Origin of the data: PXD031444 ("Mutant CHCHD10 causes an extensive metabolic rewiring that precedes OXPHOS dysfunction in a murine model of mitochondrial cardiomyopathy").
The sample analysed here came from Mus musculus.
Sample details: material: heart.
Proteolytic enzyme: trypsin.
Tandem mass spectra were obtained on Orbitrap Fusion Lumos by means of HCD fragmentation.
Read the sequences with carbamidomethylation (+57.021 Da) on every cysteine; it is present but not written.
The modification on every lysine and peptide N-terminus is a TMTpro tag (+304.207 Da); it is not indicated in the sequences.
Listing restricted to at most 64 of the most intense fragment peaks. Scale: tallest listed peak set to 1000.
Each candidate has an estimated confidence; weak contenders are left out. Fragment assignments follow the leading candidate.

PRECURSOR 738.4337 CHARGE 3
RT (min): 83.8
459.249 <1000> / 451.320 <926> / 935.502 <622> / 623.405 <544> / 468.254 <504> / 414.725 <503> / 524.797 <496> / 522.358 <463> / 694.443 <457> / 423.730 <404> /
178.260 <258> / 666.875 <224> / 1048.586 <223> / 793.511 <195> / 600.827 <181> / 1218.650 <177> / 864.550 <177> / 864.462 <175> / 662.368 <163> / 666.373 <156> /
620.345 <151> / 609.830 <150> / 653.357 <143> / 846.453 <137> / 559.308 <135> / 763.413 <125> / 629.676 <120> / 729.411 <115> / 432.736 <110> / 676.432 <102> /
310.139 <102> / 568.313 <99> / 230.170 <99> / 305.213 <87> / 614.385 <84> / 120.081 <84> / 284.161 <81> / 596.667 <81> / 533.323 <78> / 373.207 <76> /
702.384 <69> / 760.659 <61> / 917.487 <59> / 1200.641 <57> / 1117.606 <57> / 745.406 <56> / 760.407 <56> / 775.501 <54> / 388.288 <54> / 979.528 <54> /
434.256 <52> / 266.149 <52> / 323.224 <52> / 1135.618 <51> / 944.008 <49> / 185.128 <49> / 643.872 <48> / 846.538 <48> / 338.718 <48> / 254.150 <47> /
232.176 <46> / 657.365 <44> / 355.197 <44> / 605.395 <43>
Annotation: y1 451.32, y2 522.36, y3 623.41, y4 694.44, y5 793.51, y6 864.55, b1 434.26, b2 533.32, b3 662.37, b4 763.41, b5 864.46, b6 935.50, b7 1048.59, b8 1135.62, y3-H2O 605.40, y4-H2O 676.43, y4-H2O 2+ 338.72, y5-H2O 775.50, y6-H2O 846.54, b4-H2O 745.41, b5-H2O 846.45, b6-H2O 917.49, b8-H2O 1117.61, b9-H2O 1218.65, internal-AL 185.13, internal-TALS 373.21, cleaved tag 305.21
Putative peptide: EVETTALSTIAVATAK
Match confidence: 0.99
PTMs: only the fixed ones | Matched intensity: 47% | Bonds covered: 14 of 15